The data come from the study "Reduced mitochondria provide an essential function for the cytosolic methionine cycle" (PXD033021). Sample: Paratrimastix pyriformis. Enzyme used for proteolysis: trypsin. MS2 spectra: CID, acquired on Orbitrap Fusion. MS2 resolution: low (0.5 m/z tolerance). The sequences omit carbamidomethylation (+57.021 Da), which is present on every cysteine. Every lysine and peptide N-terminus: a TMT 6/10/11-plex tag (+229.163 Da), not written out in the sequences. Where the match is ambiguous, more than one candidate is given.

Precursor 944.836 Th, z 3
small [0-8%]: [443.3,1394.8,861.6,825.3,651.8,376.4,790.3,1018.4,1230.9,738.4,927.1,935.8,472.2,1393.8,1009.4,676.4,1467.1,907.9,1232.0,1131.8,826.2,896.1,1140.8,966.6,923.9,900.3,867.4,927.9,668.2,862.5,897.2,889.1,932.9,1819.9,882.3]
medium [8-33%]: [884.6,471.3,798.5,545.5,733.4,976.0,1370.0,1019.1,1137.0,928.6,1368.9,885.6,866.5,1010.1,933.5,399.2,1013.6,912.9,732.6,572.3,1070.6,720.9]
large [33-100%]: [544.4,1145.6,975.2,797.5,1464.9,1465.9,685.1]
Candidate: GAIPVAQFGCYAPSNWSPGVPAK (prob. 0.99)
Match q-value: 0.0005
Species: Paratrimastix pyriformis
Identified fragments: y1 = 376.4, y3 = 544.4, y6 = 797.5, y6^2 = 399.2, y7 = 884.6, y11 = 1368.9, y11^2 = 685.1, y12^2 = 720.9, y15 = 1819.9, b3 = 471.3, b6 = 738.4, b7 = 866.5, b8 = 1013.6, b11 = 1393.8, b12 = 1464.9, b16^2 = 975.2, b17^2 = 1018.4, a3 = 443.3, y8 or b9 = 1070.6, b3 isotope = 472.2, y3 isotope = 545.5, y6 isotope = 798.5, b7 isotope = 867.4, y7 isotope = 885.6, b12 isotope = 1465.9